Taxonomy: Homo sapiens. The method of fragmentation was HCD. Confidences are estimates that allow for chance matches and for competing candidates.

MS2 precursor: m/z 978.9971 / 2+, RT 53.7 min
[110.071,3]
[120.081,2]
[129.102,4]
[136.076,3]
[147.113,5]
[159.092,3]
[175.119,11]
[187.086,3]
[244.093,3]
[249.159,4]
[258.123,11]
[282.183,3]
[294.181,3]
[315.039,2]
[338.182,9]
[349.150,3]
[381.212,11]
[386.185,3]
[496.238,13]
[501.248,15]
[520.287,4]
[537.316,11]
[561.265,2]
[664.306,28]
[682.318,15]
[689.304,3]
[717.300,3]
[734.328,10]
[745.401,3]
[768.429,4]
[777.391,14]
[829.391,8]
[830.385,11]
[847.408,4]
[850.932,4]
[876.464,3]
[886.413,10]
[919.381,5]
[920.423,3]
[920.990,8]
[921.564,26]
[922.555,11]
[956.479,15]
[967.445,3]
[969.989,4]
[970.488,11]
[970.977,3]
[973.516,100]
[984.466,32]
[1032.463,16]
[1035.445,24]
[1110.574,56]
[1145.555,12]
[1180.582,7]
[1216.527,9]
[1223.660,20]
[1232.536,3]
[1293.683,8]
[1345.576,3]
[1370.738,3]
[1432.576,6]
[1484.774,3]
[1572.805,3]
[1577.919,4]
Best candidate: AWQSNFLHPVIYYYR
Certainty: good, 90%
Mods: none
Chemical formula: C96H129N23O22
Measured neutral mass: 1955.980 Da
Residues whose order the peaks leave open: A1-W2
Fragment annotation: H immonium at 110.071, F immonium at 120.081, Y immonium at 136.076, W immonium at 159.092, y1 at 175.119, b2 at 258.123, y2 at 338.182, SNF internal at 349.150, b3 at 386.185, y3 at 501.248, y4 at 664.306, b6-NH3 at 717.300, b6 at 734.328, y5 at 777.391, b7-H2O at 829.391, b7-NH3 at 830.385, b7 at 847.408, y6 at 876.464, y7-NH3 at 956.479, b8-NH3 at 967.445, p-H2O 2+ at 969.989, p-NH3 2+ at 970.488, y7 at 973.516, b8 at 984.466, y8 at 1110.574, b10 at 1180.582, y9 at 1223.660, b11 at 1293.683, y10 at 1370.738, y11 at 1484.774